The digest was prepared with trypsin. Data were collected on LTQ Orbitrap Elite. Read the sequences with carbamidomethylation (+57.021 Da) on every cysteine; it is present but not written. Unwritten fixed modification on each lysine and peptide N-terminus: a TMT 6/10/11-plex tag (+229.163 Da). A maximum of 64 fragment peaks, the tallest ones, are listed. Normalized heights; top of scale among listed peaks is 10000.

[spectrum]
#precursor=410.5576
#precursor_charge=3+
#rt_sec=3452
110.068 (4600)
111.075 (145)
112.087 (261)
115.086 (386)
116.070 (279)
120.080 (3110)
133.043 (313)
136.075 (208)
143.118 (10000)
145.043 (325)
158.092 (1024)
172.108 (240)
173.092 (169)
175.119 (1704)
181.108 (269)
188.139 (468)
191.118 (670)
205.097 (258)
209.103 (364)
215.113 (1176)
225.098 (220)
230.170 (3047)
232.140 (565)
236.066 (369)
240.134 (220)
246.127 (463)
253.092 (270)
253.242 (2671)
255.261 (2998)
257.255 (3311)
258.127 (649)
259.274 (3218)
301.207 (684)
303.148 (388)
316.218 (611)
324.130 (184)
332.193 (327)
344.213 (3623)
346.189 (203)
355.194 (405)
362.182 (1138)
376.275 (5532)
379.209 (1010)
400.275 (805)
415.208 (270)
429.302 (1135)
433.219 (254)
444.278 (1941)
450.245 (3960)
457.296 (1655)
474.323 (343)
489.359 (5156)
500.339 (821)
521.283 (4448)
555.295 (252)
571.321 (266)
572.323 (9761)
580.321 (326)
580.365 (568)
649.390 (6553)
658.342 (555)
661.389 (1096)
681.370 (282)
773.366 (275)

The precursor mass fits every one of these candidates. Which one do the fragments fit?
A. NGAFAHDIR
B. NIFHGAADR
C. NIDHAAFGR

C, which is NIDHAAFGR.

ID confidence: 99%
Peak assignments:
  112.087 R-NH3 immonium
  120.080 F immonium
  158.092 y_1-NH3
  175.119 y_1
  181.108 HA-CO internal
  205.097 FG internal
  209.103 HA internal
  215.113 y_2-NH3
  225.098 DH-CO internal
  230.170 whole tag
  232.140 y_2
  253.092 DH internal
  316.218 a_1
  324.130 DHA internal
  344.213 b_1
  346.189 b_4-H2O^2
  355.194 b_4^2
  362.182 y_3-NH3
  379.209 y_3
  429.302 a_2
  433.219 y_4-NH3
  450.245 y_4
  457.296 b_2
  521.283 y_5
  555.295 b_3-NH3
  572.323 b_3
  658.342 y_6
  773.366 y_7